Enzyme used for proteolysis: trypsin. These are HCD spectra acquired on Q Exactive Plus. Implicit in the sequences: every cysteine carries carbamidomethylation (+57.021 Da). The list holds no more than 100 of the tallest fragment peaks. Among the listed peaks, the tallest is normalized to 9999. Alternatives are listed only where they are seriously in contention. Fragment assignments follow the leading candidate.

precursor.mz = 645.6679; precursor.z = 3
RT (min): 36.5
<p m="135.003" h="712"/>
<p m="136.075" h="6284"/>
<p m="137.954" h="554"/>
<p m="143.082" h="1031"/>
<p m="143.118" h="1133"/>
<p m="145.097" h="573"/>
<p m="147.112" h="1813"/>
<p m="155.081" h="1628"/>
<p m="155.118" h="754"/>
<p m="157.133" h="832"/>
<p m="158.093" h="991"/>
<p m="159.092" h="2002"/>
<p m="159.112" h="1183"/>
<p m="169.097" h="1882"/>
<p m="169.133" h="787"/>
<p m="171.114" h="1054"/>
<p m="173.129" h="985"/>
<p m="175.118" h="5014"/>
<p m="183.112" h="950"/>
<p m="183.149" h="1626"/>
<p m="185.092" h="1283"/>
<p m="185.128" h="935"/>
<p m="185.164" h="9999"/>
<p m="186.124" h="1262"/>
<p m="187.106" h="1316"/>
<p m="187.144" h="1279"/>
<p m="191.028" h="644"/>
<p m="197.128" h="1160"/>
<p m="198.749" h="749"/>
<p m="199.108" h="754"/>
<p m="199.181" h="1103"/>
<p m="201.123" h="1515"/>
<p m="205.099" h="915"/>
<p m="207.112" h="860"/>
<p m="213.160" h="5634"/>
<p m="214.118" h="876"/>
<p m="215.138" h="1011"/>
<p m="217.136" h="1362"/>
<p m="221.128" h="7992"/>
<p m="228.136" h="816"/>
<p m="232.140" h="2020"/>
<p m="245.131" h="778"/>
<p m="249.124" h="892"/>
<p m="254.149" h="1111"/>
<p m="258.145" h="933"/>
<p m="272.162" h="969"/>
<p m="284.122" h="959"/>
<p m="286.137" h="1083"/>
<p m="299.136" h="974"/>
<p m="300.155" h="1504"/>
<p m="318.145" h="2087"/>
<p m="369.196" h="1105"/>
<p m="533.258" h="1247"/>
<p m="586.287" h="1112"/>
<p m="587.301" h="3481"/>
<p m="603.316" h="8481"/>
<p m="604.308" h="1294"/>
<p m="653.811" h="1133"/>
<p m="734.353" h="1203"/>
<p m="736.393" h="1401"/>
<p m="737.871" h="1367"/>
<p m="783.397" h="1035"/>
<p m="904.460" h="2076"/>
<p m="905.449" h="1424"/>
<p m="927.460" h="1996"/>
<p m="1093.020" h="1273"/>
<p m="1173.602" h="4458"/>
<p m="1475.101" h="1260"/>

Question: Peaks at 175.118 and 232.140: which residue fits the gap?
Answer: Delta = 57.022; match: glycine (G) (residue mass 57.021).

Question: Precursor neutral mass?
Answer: 1933.982 Da, calculated as (m/z − 1.00728) × 3.

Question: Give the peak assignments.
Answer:
mz,ion
175.12,y1 +R
232.14,y2 +G
369.20,y3 +H
603.32,y5 +PH
734.35,y6 +M
904.46,y8 +GL
1173.60,y11 +PAT
587.30,y11 2+
737.87,y14 2+ +SVD
213.16,b2 +IV
158.09,y1-NH3
586.29,y5-NH3
185.16,a2
254.15,TGL-H2O internal
272.16,TGL internal
284.12,DPA internal

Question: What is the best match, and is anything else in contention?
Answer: IVTFSVDPATGLMPHHGR
Confidence: very high
Other contenders: none close

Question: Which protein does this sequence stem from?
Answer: Succinate--CoA ligase [ADP-forming] subunit beta (sucC_1, A0A9W6GSV9, Methylocystis echinoides), residues 154 to 171 (shared; other genes: 1).

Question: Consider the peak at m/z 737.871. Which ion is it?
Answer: m/z 737.871 is y14 2+: the last 14 residues (SVDPATGLMPHHGR), charge 2+.

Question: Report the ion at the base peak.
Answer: The peak at m/z 185.164 comes from a2, that is, the first 2 residues (IV), charge 1+, minus CO.